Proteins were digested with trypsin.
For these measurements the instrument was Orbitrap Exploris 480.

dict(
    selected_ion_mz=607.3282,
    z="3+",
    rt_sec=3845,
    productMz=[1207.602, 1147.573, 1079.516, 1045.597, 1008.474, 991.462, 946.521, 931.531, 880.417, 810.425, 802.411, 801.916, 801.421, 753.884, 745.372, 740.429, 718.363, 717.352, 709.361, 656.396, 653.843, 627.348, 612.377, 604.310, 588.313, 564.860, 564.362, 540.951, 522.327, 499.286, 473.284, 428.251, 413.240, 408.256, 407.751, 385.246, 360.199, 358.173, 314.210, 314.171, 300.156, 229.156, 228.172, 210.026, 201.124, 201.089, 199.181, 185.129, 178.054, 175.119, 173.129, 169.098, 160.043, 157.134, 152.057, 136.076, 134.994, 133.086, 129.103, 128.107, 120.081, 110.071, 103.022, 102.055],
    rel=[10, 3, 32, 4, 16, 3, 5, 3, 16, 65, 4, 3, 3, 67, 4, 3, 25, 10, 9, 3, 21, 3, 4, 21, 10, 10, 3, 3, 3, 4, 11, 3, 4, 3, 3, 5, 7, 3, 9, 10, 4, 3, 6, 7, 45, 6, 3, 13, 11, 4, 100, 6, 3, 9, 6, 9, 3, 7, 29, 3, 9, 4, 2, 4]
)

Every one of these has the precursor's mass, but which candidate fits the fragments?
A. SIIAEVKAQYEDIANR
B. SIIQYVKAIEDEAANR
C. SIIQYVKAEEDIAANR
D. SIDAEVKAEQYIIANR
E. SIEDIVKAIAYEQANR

Which one? A, SIIAEVKAQYEDIANR. Matched b and y fragment ions: 17 for A, 6 for B, 6 for C, 5 for D and 4 for E.

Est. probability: 0.99
Peaks accounted for: 173.129 (a2+), 753.884 (y13++), 810.425 (y14++), 201.124 (b2+), 1079.516 (y9+), 718.363 (y12++), 653.843 (y11++), 604.310 (y10++), 1008.474 (y8+), 880.417 (y7+), 185.129 (internal IA), 473.284 (y4+), 588.313 (y5+), 314.171 (internal IAE), 717.352 (y6+), 1207.602 (y10+), 157.134 (internal IA-CO), 136.076 (imm. Y), 709.361 (y12-H2O++), 314.210 (b3+), 360.199 (y3+), 228.172 (internal VK), 201.089 (internal AE), 385.246 (b4+), 802.411 (y14-NH3++ isotope), 102.055 (imm. E), 413.240 (internal IAEV), 175.119 (y1+), 300.156 (internal AEV), 745.372 (y13-NH3++), 801.916 (y14-NH3++), 428.251 (internal AEVK), 801.421 (y14-H2O++)